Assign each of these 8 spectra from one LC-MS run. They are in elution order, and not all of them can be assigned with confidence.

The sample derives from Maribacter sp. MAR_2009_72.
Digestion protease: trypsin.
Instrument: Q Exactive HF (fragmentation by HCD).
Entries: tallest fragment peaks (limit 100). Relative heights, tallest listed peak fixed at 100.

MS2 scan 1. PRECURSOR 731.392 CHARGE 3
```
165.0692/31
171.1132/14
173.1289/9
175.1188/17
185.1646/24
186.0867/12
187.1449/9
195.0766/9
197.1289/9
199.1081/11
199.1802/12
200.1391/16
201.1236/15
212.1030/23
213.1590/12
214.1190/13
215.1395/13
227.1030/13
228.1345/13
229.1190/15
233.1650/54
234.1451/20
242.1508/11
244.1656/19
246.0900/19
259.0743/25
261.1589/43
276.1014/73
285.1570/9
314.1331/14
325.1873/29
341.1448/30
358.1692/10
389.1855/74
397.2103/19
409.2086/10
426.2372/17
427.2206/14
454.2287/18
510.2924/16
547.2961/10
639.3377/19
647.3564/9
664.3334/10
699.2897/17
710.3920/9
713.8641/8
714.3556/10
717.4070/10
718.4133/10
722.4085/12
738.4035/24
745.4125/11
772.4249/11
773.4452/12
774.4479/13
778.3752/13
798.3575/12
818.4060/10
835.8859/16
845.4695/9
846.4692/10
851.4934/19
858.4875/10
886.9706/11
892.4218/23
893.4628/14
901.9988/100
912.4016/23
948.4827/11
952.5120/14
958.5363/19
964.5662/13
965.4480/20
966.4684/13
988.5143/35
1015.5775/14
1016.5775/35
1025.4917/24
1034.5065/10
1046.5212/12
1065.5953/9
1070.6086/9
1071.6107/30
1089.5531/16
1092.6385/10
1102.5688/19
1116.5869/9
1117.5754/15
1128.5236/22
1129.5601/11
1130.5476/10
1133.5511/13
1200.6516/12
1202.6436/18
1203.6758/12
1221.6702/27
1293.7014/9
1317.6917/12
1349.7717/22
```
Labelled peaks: 234.1451 (y(2) +SK) | 397.2103 (y(3) +Y) | 199.1081 (y(3)^2) | 510.2924 (y(4) +L) | 639.3377 (y(5) +E) | 738.4035 (y(6) +V) | 851.4934 (y(7) +I) | 964.5662 (y(8) +L) | 1092.6385 (y(9) +Q) | 1221.6702 (y(10) +E) | 1349.7717 (y(11) +K) | 901.9988 (y(15)^2) | 958.5363 (y(16)^2 +I) | 276.1014 (b(2) +M[+15.9949]Q) | 389.1855 (b(3) +I) | 1203.6758 (y(10)-H2O) | 212.1030 (b(2)-CH4SO) | 259.0743 (b(2)-NH3) | 325.1873 (b(3)-CH4SO) | 341.1448 (int(PEN)) | 454.2287 (int(IPEN))
Possible peptides: {"M[+15.9949]QIPENIKEQLIVELYSK isolated at M+1": "high, 99%"}
Elemental formula: C98H163N23O31S; Explained intensity: 34%; Bonds covered: 12 of 17; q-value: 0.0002; Stretches of unproven order: M1-Q2, P4-I7, S17-K18

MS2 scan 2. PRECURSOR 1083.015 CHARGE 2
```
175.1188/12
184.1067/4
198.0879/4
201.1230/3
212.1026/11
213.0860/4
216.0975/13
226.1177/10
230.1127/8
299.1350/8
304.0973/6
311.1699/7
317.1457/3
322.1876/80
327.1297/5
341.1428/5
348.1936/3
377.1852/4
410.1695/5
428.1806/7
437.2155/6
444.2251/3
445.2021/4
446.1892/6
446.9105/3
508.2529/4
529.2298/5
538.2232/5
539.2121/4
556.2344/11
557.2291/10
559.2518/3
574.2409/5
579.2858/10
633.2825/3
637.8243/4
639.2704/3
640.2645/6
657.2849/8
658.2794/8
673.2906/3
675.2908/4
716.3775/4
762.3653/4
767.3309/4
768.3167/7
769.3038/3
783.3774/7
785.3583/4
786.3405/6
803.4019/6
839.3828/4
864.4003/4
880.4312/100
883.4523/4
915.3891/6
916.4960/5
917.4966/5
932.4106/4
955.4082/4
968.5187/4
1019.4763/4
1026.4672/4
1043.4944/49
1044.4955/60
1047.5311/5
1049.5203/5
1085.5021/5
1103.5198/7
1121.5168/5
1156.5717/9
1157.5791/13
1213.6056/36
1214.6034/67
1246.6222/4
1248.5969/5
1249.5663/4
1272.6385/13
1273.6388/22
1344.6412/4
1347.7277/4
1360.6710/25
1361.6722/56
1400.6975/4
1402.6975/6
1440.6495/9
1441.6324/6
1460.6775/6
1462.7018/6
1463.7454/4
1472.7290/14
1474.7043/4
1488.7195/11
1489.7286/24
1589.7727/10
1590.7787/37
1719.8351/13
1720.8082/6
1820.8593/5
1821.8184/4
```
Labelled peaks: 175.1188 (y(1) +R) | 322.1876 (y(2) +F) | 437.2155 (y(3) +D) | 508.2529 (y(4) +A) | 579.2858 (y(5) +A) | 783.3774 (y(7) +GF) | 880.4312 (y(8) +P) | 1043.4944 (y(9) +Y) | 1156.5717 (y(10) +I) | 1213.6056 (y(11) +G) | 1360.6710 (y(12) +F) | 1488.7195 (y(13) +Q) | 1589.7727 (y(14) +T) | 230.1127 (b(3) +GAT) | 445.2021 (b(5) +NT) | 574.2409 (b(6) +E) | 675.2908 (b(7) +T) | 1026.4672 (y(9)-NH3) | 1044.4955 (y(19)-H2O^2) | 212.1026 (b(3)-H2O) | 327.1297 (b(4)-NH3) | 428.1806 (b(5)-NH3) | 556.2344 (b(6)-H2O) | 557.2291 (b(6)-NH3) | 657.2849 (b(7)-H2O) | 658.2794 (b(7)-NH3) | 786.3405 (b(8)-NH3) | 932.4106 (b(9)-H2O) | 1103.5198 (b(11)-NH3) | 198.0879 (int(TN-H2O)) | 216.0975 (int(TN)) | 299.1350 (int(TNT-H2O)) | 317.1457 (int(TNT)) | 444.2251 (int(PGFAA)) | 446.1892 (int(TNTE)) | 559.2518 (int(PGFAAD)) | 1157.5791 (y(10) 13C) | 1214.6034 (y(11) 13C) | 1361.6722 (y(12) 13C) | 1489.7286 (y(13) 13C) | 1590.7787 (y(14) 13C)
Possible peptides: {"GATNTETQFGIYPGFAADFR isolated at M+2": "fairly high, 90%", "GATNTETQ[+0.9840]FGIYPGFAADFR isolated at M+1": "very low, 10%"}
The extra dalton could be deamidation or an isotope peak.
Elemental formula: C98H139N25O31; Explained intensity: 70%; Bonds covered: 15 of 19; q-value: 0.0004; Stretches of unproven order: G1-T3, N4-T5, G14-F15

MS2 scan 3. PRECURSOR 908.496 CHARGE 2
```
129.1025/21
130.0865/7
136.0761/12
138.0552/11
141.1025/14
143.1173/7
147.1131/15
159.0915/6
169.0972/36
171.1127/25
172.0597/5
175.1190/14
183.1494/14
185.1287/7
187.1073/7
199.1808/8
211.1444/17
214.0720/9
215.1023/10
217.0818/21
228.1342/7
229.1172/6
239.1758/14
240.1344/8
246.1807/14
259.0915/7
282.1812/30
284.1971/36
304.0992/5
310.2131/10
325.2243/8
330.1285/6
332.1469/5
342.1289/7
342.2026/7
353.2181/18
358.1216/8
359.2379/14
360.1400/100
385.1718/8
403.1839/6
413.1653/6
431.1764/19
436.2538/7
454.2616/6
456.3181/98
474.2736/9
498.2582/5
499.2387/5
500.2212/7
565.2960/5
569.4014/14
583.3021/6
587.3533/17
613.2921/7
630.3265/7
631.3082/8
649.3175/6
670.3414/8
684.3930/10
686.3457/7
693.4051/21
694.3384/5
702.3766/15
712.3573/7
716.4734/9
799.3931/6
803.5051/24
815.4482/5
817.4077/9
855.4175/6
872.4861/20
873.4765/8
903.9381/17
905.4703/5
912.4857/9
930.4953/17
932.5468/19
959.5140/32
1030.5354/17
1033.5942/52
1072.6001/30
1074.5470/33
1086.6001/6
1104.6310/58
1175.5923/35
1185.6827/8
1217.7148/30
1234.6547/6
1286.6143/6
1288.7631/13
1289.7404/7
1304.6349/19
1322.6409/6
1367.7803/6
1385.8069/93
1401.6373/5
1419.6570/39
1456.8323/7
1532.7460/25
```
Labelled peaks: 147.1131 (y(1) +K) | 246.1807 (y(2) +V) | 456.3181 (y(4) +PI) | 569.4014 (y(5) +L) | 716.4734 (y(6) +F) | 803.5051 (y(7) +S) | 932.5468 (y(8) +E) | 1033.5942 (y(9) +T) | 1104.6310 (y(10) +A) | 1217.7148 (y(11) +L) | 1288.7631 (y(12) +A) | 1385.8069 (y(13) +P) | 693.4051 (y(13)^2) | 1456.8323 (y(14) +A) | 217.0818 (b(2) +TD) | 360.1400 (b(3) +E[+14.0157]) | 431.1764 (b(4) +A) | 712.3573 (b(7) +PAL) | 129.1025 (y(1)-H2O) | 130.0865 (y(1)-NH3) | 342.1289 (b(3)-H2O) | 413.1653 (b(4)-H2O) | 694.3384 (b(7)-H2O) | 332.1469 (a(3)) | 403.1839 (a(4)) | 141.1025 (int(AP-CO)) | 169.0972 (int(AP)) | 183.1494 (int(LP-CO)) | 185.1287 (int(AL)) | 187.1073 (int(E[+14.0157]A-CO)) | 211.1444 (int(LP)) | 215.1023 (int(E[+14.0157]A)) | 240.1344 (int(APA)) | 259.0915 (int(DE[+14.0157])) | 282.1812 (int(PAL)) | 310.2131 (int(PIV)) | 330.1285 (int(DE[+14.0157]A)) | 353.2181 (int(APAL))
Possible peptides: {"TDE[+14.0157]APALATESFLPIVK": "fairly high, 90%"}
Elemental formula: C83H134N18O27; Explained intensity: 54%; Bonds covered: 14 of 16; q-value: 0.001; Stretches of unproven order: T1-D2, P14-I15

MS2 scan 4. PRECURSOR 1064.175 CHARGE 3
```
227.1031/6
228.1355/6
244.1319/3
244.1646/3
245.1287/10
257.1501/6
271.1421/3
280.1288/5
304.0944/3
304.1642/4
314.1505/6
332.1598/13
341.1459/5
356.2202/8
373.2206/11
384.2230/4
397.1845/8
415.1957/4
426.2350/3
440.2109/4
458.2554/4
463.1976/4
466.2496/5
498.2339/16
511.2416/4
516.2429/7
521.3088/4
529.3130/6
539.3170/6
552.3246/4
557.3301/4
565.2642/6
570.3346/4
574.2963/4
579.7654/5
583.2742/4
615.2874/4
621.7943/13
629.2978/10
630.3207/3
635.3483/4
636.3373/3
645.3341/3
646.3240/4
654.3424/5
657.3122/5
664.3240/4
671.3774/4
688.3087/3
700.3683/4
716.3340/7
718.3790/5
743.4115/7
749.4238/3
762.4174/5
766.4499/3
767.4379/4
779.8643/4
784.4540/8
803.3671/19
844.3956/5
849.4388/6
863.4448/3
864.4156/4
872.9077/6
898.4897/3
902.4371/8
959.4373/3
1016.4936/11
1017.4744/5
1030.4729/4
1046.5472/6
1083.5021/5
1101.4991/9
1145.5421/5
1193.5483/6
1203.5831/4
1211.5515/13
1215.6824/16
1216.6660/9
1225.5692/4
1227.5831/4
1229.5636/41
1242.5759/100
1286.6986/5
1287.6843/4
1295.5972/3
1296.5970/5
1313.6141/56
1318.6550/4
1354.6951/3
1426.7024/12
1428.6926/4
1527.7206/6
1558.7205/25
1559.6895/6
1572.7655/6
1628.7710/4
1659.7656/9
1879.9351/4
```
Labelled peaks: 466.2496 (y(3) +YQR) | 629.2978 (y(4) +Y) | 716.3340 (y(5) +S) | 803.3671 (y(6) +S) | 902.4371 (y(7) +V) | 1016.4936 (y(8) +N) | 1145.5421 (y(9) +E) | 1242.5759 (y(10) +P) | 621.7943 (y(10)^2) | 1313.6141 (y(11) +A) | 657.3122 (y(11)^2) | 1426.7024 (y(12) +I) | 1527.7206 (y(13) +T) | 1628.7710 (y(14) +T) | 688.3087 (b(7)) | 844.3956 (b(9) +GV) | 959.4373 (b(10) +D) | 1030.4729 (b(11) +A) | 1101.4991 (b(12) +A) | 1229.5636 (b(14) +GA) | 1225.5692 (y(10)-NH3) | 1295.5972 (y(11)-H2O) | 1296.5970 (y(11)-NH3) | 583.2742 (b(6)-H2O) | 1083.5021 (b(12)-H2O) | 1211.5515 (b(14)-H2O) | 227.1031 (int(PE)) | 245.1287 (int(PF)) | 271.1421 (int(AAGA)) | 314.1505 (int(PFS-H2O)) | 332.1598 (int(PFS)) | 341.1459 (int(PEN)) | 440.2109 (int(PENV))
Possible peptides: {"EN[+0.9840]GLSVSGVDAAGAPFSTTIAPENVSSYYQR isolated at M+2": "fairly high, 90%"}
Elemental formula: C138H210N36O51; Explained intensity: 53%; Bonds covered: 18 of 30; Stretches of unproven order: E1-S7, G8-V9, G13-A14, P15-S17, Y29-R31

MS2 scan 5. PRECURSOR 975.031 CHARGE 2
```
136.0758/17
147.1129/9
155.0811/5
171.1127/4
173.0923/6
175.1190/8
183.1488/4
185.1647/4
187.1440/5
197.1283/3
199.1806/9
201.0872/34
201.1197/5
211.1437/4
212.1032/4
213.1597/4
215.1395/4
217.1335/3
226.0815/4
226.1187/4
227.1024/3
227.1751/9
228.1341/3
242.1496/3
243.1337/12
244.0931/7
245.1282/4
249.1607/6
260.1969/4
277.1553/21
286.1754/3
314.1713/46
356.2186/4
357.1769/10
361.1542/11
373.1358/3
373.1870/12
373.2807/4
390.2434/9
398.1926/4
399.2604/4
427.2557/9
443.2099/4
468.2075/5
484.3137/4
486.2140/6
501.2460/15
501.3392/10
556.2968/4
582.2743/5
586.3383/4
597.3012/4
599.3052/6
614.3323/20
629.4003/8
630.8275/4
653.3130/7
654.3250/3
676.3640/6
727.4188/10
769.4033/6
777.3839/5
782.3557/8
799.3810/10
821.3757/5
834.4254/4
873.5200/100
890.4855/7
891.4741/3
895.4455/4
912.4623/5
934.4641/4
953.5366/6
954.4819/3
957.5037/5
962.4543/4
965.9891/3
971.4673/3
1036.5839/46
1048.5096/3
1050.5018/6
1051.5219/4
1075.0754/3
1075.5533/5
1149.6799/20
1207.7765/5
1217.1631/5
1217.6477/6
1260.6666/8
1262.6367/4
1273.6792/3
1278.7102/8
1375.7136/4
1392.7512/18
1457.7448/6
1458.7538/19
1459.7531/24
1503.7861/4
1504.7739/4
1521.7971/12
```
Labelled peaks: 147.1129 (y(1) +K) | 260.1969 (y(2) +I) | 373.2807 (y(3) +L) | 501.3392 (y(4) +Q) | 629.4003 (y(5) +Q) | 873.5200 (y(7) +PF) | 1036.5839 (y(8) +Y) | 1278.7102 (y(10) +EL) | 1392.7512 (y(11) +N) | 1521.7971 (y(12) +E) | 201.0872 (b(2) +AE) | 314.1713 (b(3) +L) | 427.2557 (b(4) +L) | 556.2968 (b(5) +E) | 799.3810 (b(7) +NE) | 912.4623 (b(8) +L) | 484.3137 (y(4)-NH3) | 1503.7861 (y(12)-H2O) | 1504.7739 (y(12)-NH3) | 653.3130 (b(6)-NH3) | 782.3557 (b(7)-NH3) | 895.4455 (b(8)-NH3) | 173.0923 (a(2)) | 286.1754 (a(3)) | 399.2604 (a(4)) | 199.1806 (int(LL-CO)) | 215.1395 (int(EL-CO)) | 217.1335 (int(PF-CO)) | 226.0815 (int(EN-H2O)) | 227.1751 (int(LL)) | 242.1496 (int(QL)) | 243.1337 (int(EL)) | 244.0931 (int(EN)) | 245.1282 (int(PF)) | 249.1607 (int(LY-CO)) | 277.1553 (int(LY)) | 356.2186 (int(ELL)) | 357.1769 (int(LEN)) | 373.1358 (int(ENE)) | 373.1870 (int(PFQ)) | 501.2460 (int(PFQQ)) | 614.3323 (int(PFQQL)) | 727.4188 (int(PFQQLI)) | 136.0758 (immonium Y)
Possible peptides: {"AELLENELYPFQQLIK isolated at M+1": "high, 99%"}
Elemental formula: C91H142N20O27; Explained intensity: 63%; Bonds covered: 13 of 15; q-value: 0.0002; Stretches of unproven order: A1-E2, P10-F11

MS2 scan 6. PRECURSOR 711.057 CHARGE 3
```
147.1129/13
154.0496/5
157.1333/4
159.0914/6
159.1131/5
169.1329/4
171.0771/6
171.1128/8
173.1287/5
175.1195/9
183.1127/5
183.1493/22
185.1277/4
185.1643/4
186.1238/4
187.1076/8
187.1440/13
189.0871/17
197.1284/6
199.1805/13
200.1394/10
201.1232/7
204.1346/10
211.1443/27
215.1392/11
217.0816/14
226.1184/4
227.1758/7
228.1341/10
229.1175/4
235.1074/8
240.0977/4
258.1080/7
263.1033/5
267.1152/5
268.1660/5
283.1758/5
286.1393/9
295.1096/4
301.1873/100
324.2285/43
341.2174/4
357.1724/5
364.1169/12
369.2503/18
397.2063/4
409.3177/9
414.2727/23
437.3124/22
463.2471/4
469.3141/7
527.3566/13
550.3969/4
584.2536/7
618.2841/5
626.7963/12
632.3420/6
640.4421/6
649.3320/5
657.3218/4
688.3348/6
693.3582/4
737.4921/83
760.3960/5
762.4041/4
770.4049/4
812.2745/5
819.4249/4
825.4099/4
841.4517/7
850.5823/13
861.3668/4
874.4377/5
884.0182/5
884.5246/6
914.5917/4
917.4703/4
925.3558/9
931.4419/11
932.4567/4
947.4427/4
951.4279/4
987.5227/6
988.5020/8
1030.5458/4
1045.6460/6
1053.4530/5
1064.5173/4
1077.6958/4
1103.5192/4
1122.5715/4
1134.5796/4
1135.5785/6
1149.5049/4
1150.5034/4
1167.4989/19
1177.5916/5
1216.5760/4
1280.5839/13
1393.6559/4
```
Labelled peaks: 147.1129 (y(1) +K) | 204.1346 (y(2) +G) | 301.1873 (y(3) +P) | 414.2727 (y(4) +L) | 527.3566 (y(5) +I) | 640.4421 (y(6) +I) | 737.4921 (y(7) +P) | 369.2503 (y(7)^2) | 850.5823 (y(8) +L) | 1077.6958 (y(10) +NI) | 884.0182 (y(16)^2) | 217.0816 (b(2) +SE) | 364.1169 (b(3) +M[+15.9949]) | 812.2745 (b(7)) | 925.3558 (b(8) +I) | 1053.4530 (b(9) +K) | 1167.4989 (b(10) +N) | 584.2536 (b(10)^2) | 1280.5839 (b(11) +I) | 1393.6559 (b(12) +L) | 186.1238 (y(2)-H2O) | 187.1076 (y(2)-NH3) | 283.1758 (y(3)-H2O) | 861.3668 (b(8)-CH4SO) | 688.3348 (b(12)-H2O^2) | 189.0871 (a(2)) | 183.1493 (int(LP-CO)) | 199.1805 (int(IL-CO)) | 200.1394 (int(NI-CO)) | 211.1443 (int(LP)) | 227.1758 (int(IL)) | 228.1341 (int(NI)) | 267.1152 (int(M[+15.9949]F-CO)) | 268.1660 (int(LPG)) | 295.1096 (int(M[+15.9949]F)) | 324.2285 (int(ILP)) | 341.2174 (int(NIL)) | 437.3124 (int(ILPI)) | 469.3141 (int(IKNI)) | 884.5246 (y(16)^2 13C)
Possible peptides: {"SEM[+15.9949]FGDEIKNILPIILPGK isolated at M+1": "high, 99%"}
Elemental formula: C97H160N22O29S; Explained intensity: 65%; Bonds covered: 14 of 18; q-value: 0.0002; Stretches of unproven order: S1-E2, F4-E7

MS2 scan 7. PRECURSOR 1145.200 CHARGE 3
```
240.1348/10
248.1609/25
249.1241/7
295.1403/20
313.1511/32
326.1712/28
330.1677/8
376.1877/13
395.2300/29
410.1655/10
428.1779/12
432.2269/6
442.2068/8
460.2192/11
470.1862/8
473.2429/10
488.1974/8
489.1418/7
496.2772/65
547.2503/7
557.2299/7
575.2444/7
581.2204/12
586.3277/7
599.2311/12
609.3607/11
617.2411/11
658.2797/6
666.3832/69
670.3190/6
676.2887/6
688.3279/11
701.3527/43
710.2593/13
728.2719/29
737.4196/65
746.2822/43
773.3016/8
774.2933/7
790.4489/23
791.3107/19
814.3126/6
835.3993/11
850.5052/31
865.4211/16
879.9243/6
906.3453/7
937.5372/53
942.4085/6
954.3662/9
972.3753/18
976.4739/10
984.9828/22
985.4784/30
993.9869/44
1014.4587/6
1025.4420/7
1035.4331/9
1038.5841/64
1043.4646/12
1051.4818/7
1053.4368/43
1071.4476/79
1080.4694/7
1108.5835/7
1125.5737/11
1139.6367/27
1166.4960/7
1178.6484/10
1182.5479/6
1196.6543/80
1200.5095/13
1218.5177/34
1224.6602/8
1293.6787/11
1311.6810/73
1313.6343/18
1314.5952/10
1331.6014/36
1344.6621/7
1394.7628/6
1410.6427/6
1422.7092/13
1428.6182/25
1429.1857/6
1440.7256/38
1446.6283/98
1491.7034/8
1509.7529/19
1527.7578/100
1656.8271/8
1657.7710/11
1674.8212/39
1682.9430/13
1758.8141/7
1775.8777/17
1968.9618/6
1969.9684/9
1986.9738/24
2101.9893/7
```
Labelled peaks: 248.1609 (y(2) +TK) | 395.2300 (y(3) +F) | 496.2772 (y(4) +T) | 609.3607 (y(5) +L) | 666.3832 (y(6) +G) | 737.4196 (y(7) +A) | 850.5052 (y(8) +L) | 937.5372 (y(9) +S) | 1038.5841 (y(10) +T) | 1139.6367 (y(11) +T) | 1196.6543 (y(12) +G) | 1311.6810 (y(13) +D) | 1440.7256 (y(14) +E) | 1527.7578 (y(15) +S) | 1674.8212 (y(16) +F) | 1775.8777 (y(17) +T) | 1986.9738 (y(19) +PN) | 993.9869 (y(19)^2) | 2101.9893 (y(20) +D) | 488.1974 (b(4)) | 617.2411 (b(5) +E) | 746.2822 (b(6) +E) | 972.3753 (b(8) +PE) | 1071.4476 (b(9) +V) | 1218.5177 (b(10) +F) | 1331.6014 (b(11) +L) | 1446.6283 (b(12) +D) | 1178.6484 (y(12)-H2O) | 1293.6787 (y(13)-H2O) | 1422.7092 (y(14)-H2O) | 1509.7529 (y(15)-H2O) | 1656.8271 (y(16)-H2O) | 879.9243 (y(17)-NH3^2) | 1968.9618 (y(19)-H2O) | 984.9828 (y(19)-H2O^2) | 985.4784 (y(19)-NH3^2) | 240.1348 (b(2)-H2O) | 470.1862 (b(4)-H2O) | 599.2311 (b(5)-H2O) | 728.2719 (b(6)-H2O) | 954.3662 (b(8)-H2O) | 1053.4368 (b(9)-H2O) | 1200.5095 (b(10)-H2O) | 1428.6182 (b(12)-H2O) | 249.1241 (int(TF)) | 295.1403 (int(PNT-H2O)) | 313.1511 (int(PNT)) | 326.1712 (int(PEV)) | 376.1877 (int(EVF)) | 428.1779 (int(DPNT)) | 460.2192 (int(PNTF)) | 473.2429 (int(PEVF)) | 547.2503 (int(PNTFS)) | 586.3277 (int(PEVFL)) | 701.3527 (int(PEVFLD)) | 1969.9684 (y(19)-H2O 13C)
Possible peptides: {"EKDDEEPEVFLDPNTFSEDGTTSLAGLTFTK isolated at M+1": "high, 99%"}
Elemental formula: C150H226N34O58; Explained intensity: 81%; Bonds covered: 24 of 30; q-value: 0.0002; Stretches of unproven order: E1-D4, P7-E8, P13-N14, T30-K31

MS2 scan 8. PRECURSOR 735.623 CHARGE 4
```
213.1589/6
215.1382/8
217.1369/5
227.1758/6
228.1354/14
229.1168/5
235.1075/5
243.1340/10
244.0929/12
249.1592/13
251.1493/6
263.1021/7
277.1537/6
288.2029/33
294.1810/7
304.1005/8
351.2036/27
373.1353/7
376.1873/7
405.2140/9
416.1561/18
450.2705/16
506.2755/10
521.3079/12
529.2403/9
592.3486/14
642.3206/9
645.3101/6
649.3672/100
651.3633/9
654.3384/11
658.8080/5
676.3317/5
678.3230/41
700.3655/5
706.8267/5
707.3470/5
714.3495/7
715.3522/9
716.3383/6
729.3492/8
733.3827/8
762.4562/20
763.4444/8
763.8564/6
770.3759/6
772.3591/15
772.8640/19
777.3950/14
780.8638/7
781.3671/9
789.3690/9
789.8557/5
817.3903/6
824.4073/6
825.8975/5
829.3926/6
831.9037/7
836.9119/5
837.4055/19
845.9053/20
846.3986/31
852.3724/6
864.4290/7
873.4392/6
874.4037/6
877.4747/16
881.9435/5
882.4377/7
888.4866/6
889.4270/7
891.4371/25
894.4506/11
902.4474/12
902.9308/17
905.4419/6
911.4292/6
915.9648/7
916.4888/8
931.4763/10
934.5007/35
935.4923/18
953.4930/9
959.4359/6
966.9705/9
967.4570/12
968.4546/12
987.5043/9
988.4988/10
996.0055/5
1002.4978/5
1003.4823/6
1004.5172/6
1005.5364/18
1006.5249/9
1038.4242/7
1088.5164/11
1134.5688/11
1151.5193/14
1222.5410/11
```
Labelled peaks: 294.1810 (y(2) +FK) | 351.2036 (y(3) +G) | 450.2705 (y(4) +V) | 521.3079 (y(5) +A) | 592.3486 (y(6) +A) | 649.3672 (y(7) +G) | 762.4562 (y(8) +I) | 877.4747 (y(9) +D) | 934.5007 (y(10) +G) | 1005.5364 (y(11) +A) | 1134.5688 (y(12) +E) | 277.1537 (b(2) +IY) | 405.2140 (b(3) +Q) | 874.4037 (b(7)) | 1002.4978 (b(8) +K) | 772.3591 (b(13)^2) | 845.9053 (b(14)^2 +F) | 902.4474 (b(15)^2 +I) | 966.9705 (b(16)^2 +E) | 1088.5164 (b(19)^2 +AGD) | 916.4888 (y(10)-H2O) | 988.4988 (y(11)-NH3) | 763.8564 (b(13)-NH3^2) | 836.9119 (b(14)-H2O^2) | 837.4055 (b(14)-NH3^2) | 249.1592 (a(2)) | 846.3986 (a(7)) | 228.1354 (int(AVG)) | 244.0929 (int(AGD)) | 373.1353 (int(EAGD)) | 376.1873 (int(IDF)) | 772.8640 (b(13)^2 13C)
Possible peptides: {"IYQMHSNKQNAIDFIEAGDIGAAVGFK isolated at M+2": "low, 50%", "IYQMHSNKQN[+0.9840]AIDFIEAGDIGAAVGFK isolated at M+1": "very low, 30%", "IYQMHSN[+0.9840]KQNAIDFIEAGDIGAAVGFK isolated at M+1": "very low, 10%", "IYQMHSNKQ[+0.9840]NAIDFIEAGDIGAAVGFK isolated at M+1": "very low, 5%"}
The extra dalton could be deamidation or an isotope peak.